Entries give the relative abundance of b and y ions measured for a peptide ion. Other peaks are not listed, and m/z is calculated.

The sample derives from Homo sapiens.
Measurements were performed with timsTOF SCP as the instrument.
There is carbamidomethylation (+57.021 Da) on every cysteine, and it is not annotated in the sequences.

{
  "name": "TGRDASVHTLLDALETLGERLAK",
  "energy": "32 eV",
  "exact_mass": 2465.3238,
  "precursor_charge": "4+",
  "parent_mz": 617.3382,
  "peaks": [[315.178,59,"b(3)"],[463.228,94,"b(9)^2"],[508.790,83,"y(9)^2"],[519.770,100,"b(10)^2"],[576.312,85,"b(11)^2"],[616.378,82,"y(5)"],[633.826,47,"b(12)^2"],[669.344,64,"b(13)^2"],[673.399,24,"y(6)"],[687.342,62,"b(7)"],[786.483,14,"y(7)"],[821.972,52,"y(15)^2"],[887.531,41,"y(8)"],[890.502,41,"y(16)^2"],[897.473,35,"b(17)^2"]]
}

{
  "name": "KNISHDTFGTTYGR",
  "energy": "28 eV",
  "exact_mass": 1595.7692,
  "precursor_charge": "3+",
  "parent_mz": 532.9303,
  "peaks": [[290.664,49,"b(5)^2"],[348.177,100,"b(6)^2"],[356.229,39,"b(3)"],[395.204,51,"y(3)"],[398.701,67,"b(7)^2"],[443.261,63,"b(4)"],[472.235,53,"b(8)^2"],[496.251,44,"y(4)"],[500.746,48,"b(9)^2"],[509.235,40,"y(9)^2"],[551.270,72,"b(10)^2"],[577.765,62,"y(10)^2"],[580.320,81,"b(5)"],[597.299,47,"y(5)"],[621.281,65,"y(11)^2"],[654.321,69,"y(6)"],[677.823,80,"y(12)^2"],[683.325,40,"b(12)^2"],[695.347,43,"b(6)"],[734.844,87,"y(13)^2"],[796.395,34,"b(7)"],[801.389,51,"y(7)"],[902.437,21,"y(8)"],[943.463,46,"b(8)"],[1000.485,52,"b(9)"],[1017.464,27,"y(9)"],[1241.555,35,"y(11)"]]
}

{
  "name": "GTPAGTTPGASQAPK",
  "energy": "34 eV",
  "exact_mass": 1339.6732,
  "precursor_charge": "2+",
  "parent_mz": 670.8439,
  "peaks": [[327.166,100,"b(4)"],[384.188,38,"b(5)"],[443.261,54,"y(4)"],[485.235,32,"b(6)"],[530.293,44,"y(5)"],[586.283,38,"b(7)"],[658.352,23,"y(7)"],[740.357,34,"b(9)"],[755.405,59,"y(8)"],[856.452,57,"y(9)"],[898.427,21,"b(11)"],[957.500,13,"y(10)"],[1014.521,10,"y(11)"]]
}

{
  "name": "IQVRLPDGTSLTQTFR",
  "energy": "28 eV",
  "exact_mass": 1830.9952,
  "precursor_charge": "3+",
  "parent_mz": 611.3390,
  "peaks": [[242.150,70,"b(2)"],[322.187,47,"y(2)"],[326.674,100,"y(5)^2"],[341.218,42,"b(3)"],[423.235,64,"y(3)"],[490.780,69,"b(9)^2"],[497.319,70,"b(4)"],[534.296,79,"b(10)^2"],[551.294,80,"y(4)"],[610.404,48,"b(5)"],[611.807,60,"y(11)^2"],[641.362,73,"b(12)^2"],[652.341,66,"y(5)"],[746.399,73,"y(13)^2"],[765.425,32,"y(6)"],[795.934,68,"y(14)^2"],[822.483,30,"b(7)"],[829.449,67,"b(15)^2"],[852.457,37,"y(7)"],[859.963,45,"y(15)^2"],[879.505,70,"b(8)"],[953.505,49,"y(8)"],[980.552,32,"b(9)"],[1010.527,29,"y(9)"],[1067.584,5,"b(10)"],[1281.716,25,"b(12)"]]
}

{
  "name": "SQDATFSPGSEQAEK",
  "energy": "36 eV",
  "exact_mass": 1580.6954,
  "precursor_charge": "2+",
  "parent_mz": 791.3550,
  "peaks": [[276.155,56,"y(2)"],[331.125,46,"b(3)"],[347.193,64,"y(3)"],[402.162,26,"b(4)"],[475.251,26,"y(4)"],[503.210,47,"b(5)"],[604.294,13,"y(5)"],[650.278,49,"b(6)"],[691.326,26,"y(6)"],[737.310,46,"b(7)"],[748.347,33,"y(7)"],[834.363,25,"b(8)"],[845.400,100,"y(8)"],[932.432,31,"y(9)"],[1079.500,61,"y(10)"],[1180.548,24,"y(11)"],[1251.585,13,"y(12)"],[1366.612,22,"y(13)"]]
}

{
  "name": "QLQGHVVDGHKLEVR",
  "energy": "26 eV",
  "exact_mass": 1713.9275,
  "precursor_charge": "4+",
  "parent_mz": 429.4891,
  "peaks": [[274.187,28,"y(2)"],[391.238,95,"y(6)^2"],[403.230,74,"y(3)"],[419.748,55,"y(7)^2"],[427.230,61,"b(4)"],[477.262,82,"y(8)^2"],[516.314,39,"y(4)"],[526.796,100,"y(9)^2"],[576.330,68,"y(10)^2"],[644.409,68,"y(5)"],[838.489,49,"y(7)"],[953.516,52,"y(8)"],[1052.585,30,"y(9)"]]
}

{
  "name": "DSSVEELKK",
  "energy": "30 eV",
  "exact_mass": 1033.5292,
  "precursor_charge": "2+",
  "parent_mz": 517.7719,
  "peaks": [[275.208,55,"y(2)"],[388.292,100,"y(3)"],[389.167,56,"b(4)"],[517.334,67,"y(4)"],[518.209,32,"b(5)"],[646.377,55,"y(5)"],[647.252,30,"b(6)"],[745.445,56,"y(6)"],[760.336,38,"b(7)"],[832.477,17,"y(7)"],[919.509,29,"y(8)"]]
}

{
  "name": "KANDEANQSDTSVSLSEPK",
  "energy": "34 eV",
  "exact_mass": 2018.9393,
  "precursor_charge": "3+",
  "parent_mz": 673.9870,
  "peaks": [[373.208,35,"y(3)"],[429.209,100,"b(4)"],[436.199,66,"b(8)^2"],[460.240,51,"y(4)"],[479.715,81,"b(9)^2"],[537.228,55,"b(10)^2"],[558.252,34,"b(5)"],[573.324,41,"y(5)"],[575.285,56,"y(11)^2"],[587.752,60,"b(11)^2"],[629.289,48,"b(6)"],[639.315,54,"y(12)^2"],[660.356,56,"y(6)"],[743.332,71,"b(7)"],[759.425,13,"y(7)"],[846.457,52,"y(8)"],[871.390,39,"b(8)"],[958.422,22,"b(9)"],[1062.531,30,"y(10)"],[1149.563,52,"y(11)"]]
}

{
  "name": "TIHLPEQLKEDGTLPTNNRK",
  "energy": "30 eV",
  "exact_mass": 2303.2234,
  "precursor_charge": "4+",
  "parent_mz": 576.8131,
  "peaks": [[352.198,87,"b(3)"],[417.257,46,"y(3)"],[421.746,100,"y(7)^2"],[465.282,40,"b(4)"],[531.300,57,"y(4)"],[558.294,89,"y(10)^2"],[562.335,43,"b(5)"],[595.332,82,"b(10)^2"],[729.400,50,"y(6)"],[807.434,29,"y(14)^2"],[842.484,17,"y(7)"]]
}

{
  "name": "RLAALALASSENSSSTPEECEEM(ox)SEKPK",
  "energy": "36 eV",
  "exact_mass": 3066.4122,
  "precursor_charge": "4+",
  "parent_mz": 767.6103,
  "peaks": [[390.758,63,"b(8)^2"],[412.267,40,"b(4)"],[434.274,83,"b(9)^2"],[525.351,73,"b(5)"],[542.311,50,"b(11)^2"],[596.388,100,"b(6)"],[641.768,56,"y(10)^2"],[642.849,39,"b(13)^2"],[709.472,56,"b(7)"],[754.816,41,"y(12)^2"],[780.509,35,"b(8)"],[805.340,62,"y(13)^2"],[848.856,53,"y(14)^2"],[867.541,22,"b(9)"],[892.372,44,"y(15)^2"],[935.888,26,"y(16)^2"],[992.909,29,"y(17)^2"],[1057.430,24,"y(18)^2"],[1083.616,38,"b(11)"],[1100.946,46,"y(19)^2"],[1144.463,18,"y(20)^2"],[1153.486,52,"y(9)"]]
}

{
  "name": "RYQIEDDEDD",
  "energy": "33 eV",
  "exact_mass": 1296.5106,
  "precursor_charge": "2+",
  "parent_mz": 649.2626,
  "peaks": [[378.114,32,"y(3)"],[448.230,89,"b(3)"],[561.314,100,"b(4)"],[690.357,76,"b(5)"],[805.384,26,"b(6)"],[920.411,40,"b(7)"],[1049.453,44,"b(8)"],[1164.480,42,"b(9)"]]
}